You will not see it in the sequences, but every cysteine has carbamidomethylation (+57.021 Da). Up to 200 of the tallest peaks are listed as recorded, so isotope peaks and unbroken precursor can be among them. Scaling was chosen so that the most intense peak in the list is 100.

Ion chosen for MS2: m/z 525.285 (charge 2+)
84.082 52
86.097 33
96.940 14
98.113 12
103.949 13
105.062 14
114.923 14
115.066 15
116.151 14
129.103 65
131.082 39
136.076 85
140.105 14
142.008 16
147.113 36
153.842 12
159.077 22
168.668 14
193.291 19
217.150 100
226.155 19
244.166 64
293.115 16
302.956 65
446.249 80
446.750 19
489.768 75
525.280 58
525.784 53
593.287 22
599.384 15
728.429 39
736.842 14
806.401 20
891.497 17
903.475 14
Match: ASYEKNLPK
Certainty: 99%
Elemental formula: C47H76N12O15
Calculated monoisotopic mass: 1048.5553 Da
Intensity explained: 58%
Bond coverage: 6 of 8
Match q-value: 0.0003
Measured neutral mass: 1048.555 Da
Peak annotations:
ion	m/z
immonium Y	136.076
y_7^2+	446.249
y_8^2+	489.768
y_1-H2O	129.103
y_2	244.166
immonium K-NH3	84.082
a_2	131.082
y_6	728.429
y_1	147.113
immonium L/I	86.097
b_2	159.077
b_7	806.401
y_2-H2O	226.155
y_7^2+ M+1	446.750
y_7	891.497
YE internal	293.115
y_5	599.384

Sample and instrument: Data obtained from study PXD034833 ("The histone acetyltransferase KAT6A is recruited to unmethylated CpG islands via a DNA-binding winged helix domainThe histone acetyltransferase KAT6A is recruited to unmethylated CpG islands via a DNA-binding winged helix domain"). The material is from Homo sapiens. Sample conditions: strain: HEK293; material: cells; extract: FLAG immunoprecipitation. Proteins were digested with trypsin. MS instrument: Q Exactive HF | fragmentation: HCD.